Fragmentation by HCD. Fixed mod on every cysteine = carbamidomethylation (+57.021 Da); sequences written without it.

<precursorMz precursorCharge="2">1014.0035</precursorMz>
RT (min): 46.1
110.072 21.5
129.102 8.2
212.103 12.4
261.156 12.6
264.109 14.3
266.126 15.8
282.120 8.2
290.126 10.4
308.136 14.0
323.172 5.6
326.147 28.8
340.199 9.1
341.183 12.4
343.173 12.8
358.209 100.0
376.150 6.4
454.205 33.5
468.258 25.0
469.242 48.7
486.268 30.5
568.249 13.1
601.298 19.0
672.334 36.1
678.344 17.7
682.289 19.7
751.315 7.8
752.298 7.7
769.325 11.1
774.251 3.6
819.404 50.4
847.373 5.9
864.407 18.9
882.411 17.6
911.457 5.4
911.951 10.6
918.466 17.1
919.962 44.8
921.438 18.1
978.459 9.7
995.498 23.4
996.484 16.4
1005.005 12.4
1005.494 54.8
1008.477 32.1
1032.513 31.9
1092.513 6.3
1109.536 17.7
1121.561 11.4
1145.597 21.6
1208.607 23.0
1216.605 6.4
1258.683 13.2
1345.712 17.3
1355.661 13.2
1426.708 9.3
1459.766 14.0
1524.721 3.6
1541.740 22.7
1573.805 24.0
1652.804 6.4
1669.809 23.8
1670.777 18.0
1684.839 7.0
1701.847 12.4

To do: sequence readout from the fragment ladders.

For the precursor at m/z 1014.0035 in charge state 2+, the neutral mass is 2025.992 Da.

y series, read from the C-terminus, starting from water plus a proton (19.018):
y2 261.156: +242.138 = a gap that could be E + L/I, or K + N
y3 358.209: +97.053 = P
y4 486.268: +128.059 = Q
y5 601.298: +115.030 = D
y6 672.334: +71.036 = A
y7 819.404: +147.070 = F
y8 918.466: +99.062 = V
y9 1032.513: +114.047 = N
y10 1145.597: +113.084 = L/I
y11 1258.683: +113.086 = L/I
y12 1345.712: +87.029 = S
y13 1459.766: +114.054 = N
y14 1573.805: +114.039 = N
y15 1701.847: +128.042 = Q
Remaining mass between the last y ion and MH+: 325.15 = an unassigned stretch

b series, read from the N-terminus, beginning at a proton (1.007):
b(n) 326.147: +325.140 = an unassigned stretch
b(n) 454.205: +128.058 = Q
b(n) 568.249: +114.044 = N
b(n) 682.289: +114.040 = N
b(n) 769.325: +87.036 = S
b(n) 882.411: +113.086 = L/I
b(n) 995.498: +113.087 = L/I
b(n) 1109.536: +114.038 = N
b(n) 1208.607: +99.071 = V
b(n) 1355.661: +147.054 = F
b(n) 1426.708: +71.047 = A
b(n) 1541.740: +115.032 = D
b(n) 1669.809: +128.069 = Q
From the final b ion to the whole peptide (MH+ minus water): 339.18 = an unassigned stretch

These steps get as far as [325.140]QNNSLLNVFADQP[242.138], leaving the gaps open. L = Leu or Ile.

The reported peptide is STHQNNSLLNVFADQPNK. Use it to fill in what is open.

325.140 = STH (calculated 325.139)
242.138 = NK (calculated 242.138)
Calculated mass 2025.987 Da; observed 2025.992 Da.

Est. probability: 99%
Fragment ions: y_3 at 358.21; prec-NH3(2+) at 1005.49; y_7 at 819.40; y_4-NH3 at 469.24; y_16(2+) at 919.96; y_6 at 672.33; b_4 at 454.21; y_9 at 1032.51; y_4 at 486.27; b_3 at 326.15; y_4-H2O at 468.26; y_14 at 1573.81; b_15 at 1669.81; b_9 at 995.50; b_11 at 1208.61; b_14 at 1541.74; y_10 at 1145.60; immonium H at 110.07; b_6 at 682.29; y_5 at 601.30; b_8-H2O at 864.41; b_12(2+) at 678.34; b_10 at 1109.54; b_8 at 882.41; y_12 at 1345.71; y_8 at 918.47; int(HQ) at 266.13; b_3-H2O at 308.14; y_13 at 1459.77; b_12 at 1355.66; y_11 at 1258.68; b_5 at 568.25; y_2 at 261.16; y_3-NH3 at 341.18; prec-H2O(2+) at 1005.01; y_15 at 1701.85; int(PN) at 212.10; b_7 at 769.33; y_16-NH3(2+)+i at 911.95; b_9-NH3 at 978.46; b_13 at 1426.71; y_3-H2O at 340.20; y_1-H2O at 129.10; b_7-H2O at 751.32; b_7-NH3 at 752.30; y_15-NH3 at 1684.84; b_10-NH3 at 1092.51; y_16-NH3(2+) at 911.46; b_14-NH3 at 1524.72